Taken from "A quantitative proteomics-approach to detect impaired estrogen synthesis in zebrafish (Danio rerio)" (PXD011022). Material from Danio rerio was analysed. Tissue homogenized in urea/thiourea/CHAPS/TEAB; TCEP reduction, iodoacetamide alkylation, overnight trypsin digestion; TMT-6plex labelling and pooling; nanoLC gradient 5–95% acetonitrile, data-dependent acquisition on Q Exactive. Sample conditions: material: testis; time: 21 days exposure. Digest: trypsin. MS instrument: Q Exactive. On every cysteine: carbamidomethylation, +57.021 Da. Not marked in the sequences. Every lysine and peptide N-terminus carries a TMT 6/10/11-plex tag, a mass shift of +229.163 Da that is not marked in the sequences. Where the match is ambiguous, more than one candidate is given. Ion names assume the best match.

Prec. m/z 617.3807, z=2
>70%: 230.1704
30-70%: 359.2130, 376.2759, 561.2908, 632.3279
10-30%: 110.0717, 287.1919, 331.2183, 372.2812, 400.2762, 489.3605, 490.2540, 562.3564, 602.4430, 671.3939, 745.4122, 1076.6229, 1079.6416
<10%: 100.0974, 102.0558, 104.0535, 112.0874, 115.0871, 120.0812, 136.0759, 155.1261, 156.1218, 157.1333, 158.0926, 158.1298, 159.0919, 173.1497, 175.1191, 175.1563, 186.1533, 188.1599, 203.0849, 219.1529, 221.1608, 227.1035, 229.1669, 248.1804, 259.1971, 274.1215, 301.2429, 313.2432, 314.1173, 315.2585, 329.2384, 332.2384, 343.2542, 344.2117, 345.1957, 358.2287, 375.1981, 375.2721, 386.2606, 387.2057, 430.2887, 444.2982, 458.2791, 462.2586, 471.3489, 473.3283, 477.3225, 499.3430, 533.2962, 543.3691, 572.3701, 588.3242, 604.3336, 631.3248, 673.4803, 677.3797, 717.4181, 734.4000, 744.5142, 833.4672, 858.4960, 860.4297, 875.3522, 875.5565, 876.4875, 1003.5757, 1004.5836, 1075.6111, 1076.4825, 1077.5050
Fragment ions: 230.1704 cleaved tag; 376.2759 y1; 632.3279 b4; 359.2130 b1; 561.2908 b3; 745.4122 b5; 490.2540 b2; 331.2183 a1; 489.3605 y2; 602.4430 y3; 858.4960 b6; 673.4803 y4; 533.2962 a3; 744.5142 y5; 462.2586 a2; 875.5565 y6; 604.3336 a4; 717.4181 a5; 274.1215 int. MAA; 387.2057 int. MAAL; 203.0849 int. MA; 102.0558 imm. E; 104.0535 imm. M; 471.3489 y2-H2O
Hits:
- EMAALIK (99%)
Formula: C50[13C]8H102N10[15N]2O14S | Protein: Aspartate aminotransferase, mitochondrial (got2a, Q7SYK7) | Protein positions: 226-232 | Observed mass: 1232.747 Da | Order not fixed by the main ion series: none